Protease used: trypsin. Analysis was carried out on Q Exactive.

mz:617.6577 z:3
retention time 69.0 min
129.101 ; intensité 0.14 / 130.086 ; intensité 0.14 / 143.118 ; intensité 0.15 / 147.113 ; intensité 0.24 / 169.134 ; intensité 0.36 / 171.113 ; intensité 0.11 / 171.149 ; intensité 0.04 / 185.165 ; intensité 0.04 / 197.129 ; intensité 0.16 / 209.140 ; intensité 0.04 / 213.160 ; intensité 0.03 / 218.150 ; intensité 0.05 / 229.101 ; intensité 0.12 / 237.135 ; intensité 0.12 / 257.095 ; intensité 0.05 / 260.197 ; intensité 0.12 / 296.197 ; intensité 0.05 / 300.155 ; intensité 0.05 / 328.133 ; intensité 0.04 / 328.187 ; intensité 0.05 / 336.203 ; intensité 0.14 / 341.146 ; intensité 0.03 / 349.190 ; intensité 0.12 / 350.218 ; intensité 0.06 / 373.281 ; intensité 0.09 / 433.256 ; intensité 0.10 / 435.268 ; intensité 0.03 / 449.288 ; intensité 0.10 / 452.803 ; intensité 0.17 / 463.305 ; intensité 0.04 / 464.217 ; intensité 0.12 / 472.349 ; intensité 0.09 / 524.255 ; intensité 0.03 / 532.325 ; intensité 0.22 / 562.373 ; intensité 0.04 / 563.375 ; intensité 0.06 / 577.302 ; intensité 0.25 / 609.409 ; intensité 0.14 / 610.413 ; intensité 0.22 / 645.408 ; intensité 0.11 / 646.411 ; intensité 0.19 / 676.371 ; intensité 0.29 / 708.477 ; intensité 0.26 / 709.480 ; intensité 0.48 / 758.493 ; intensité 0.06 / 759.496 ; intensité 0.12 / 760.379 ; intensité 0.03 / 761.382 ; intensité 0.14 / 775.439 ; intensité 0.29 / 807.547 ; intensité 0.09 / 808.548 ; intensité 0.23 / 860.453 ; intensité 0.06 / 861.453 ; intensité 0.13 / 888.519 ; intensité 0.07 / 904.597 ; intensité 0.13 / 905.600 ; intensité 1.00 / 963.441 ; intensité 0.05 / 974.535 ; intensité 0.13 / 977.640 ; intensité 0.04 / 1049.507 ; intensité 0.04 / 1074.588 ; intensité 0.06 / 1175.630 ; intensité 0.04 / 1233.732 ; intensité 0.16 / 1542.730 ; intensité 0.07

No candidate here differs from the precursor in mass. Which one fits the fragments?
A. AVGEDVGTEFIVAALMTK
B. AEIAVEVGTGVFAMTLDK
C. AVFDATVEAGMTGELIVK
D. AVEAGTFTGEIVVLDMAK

Option D.

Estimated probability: 99%
Matched peaks: 129.101 = y1-18; 130.086 = y1-17; 143.118 = a2; 147.113 = y1; 171.113 = b2; 218.150 = y2; 300.155 = b3; 328.187 = internal VLD; 349.190 = y3; 464.217 = y4; 577.302 = y5; 676.371 = y6; 775.439 = y7; 888.519 = y8; 963.441 = b10; 1074.588 = y10; 1175.630 = y11